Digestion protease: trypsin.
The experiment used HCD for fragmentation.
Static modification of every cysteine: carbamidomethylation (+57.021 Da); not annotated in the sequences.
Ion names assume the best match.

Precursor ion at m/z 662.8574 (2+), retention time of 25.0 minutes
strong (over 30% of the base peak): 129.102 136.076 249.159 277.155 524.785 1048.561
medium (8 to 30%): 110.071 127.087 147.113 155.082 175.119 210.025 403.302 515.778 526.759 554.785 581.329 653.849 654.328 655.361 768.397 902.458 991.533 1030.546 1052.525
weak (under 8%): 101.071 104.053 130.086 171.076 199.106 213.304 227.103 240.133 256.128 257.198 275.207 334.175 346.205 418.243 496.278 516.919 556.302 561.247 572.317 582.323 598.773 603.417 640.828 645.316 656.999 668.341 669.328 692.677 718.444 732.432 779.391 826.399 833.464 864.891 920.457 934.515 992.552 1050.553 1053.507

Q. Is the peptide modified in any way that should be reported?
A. No, none to report.

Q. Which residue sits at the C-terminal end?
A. That is lysine (K).

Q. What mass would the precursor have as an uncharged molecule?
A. Mass (neutral) 1323.700 Da, computed as (m/z − 1.00728) × 2.

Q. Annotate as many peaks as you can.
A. y1 +K at 147.113; y2 +K at 275.207; y3 +K at 403.302; y5 +TV at 603.417; y6 +D at 718.444; y7 +D at 833.464; y8 +T at 934.515; y9 +G at 991.533; y9++ at 496.278; y10 +G at 1048.561; y10++ at 524.785; y11++ +L at 581.329; b2 +YL at 277.155; b3 +G at 334.175; y1-H2O at 129.102; y1-NH3 at 130.086; y2-H2O at 257.198; y10-H2O at 1030.546; y10-H2O++ at 515.778; y11-H2O++ at 572.317; a2 at 249.159; prec-H2O++ at 653.849; immonium Y at 136.076

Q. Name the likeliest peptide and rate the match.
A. YLGGTDDTVKKK
Posterior probability: 99%

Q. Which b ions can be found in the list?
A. b2 and b3.

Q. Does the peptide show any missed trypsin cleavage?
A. n = 2; after K10 and K11.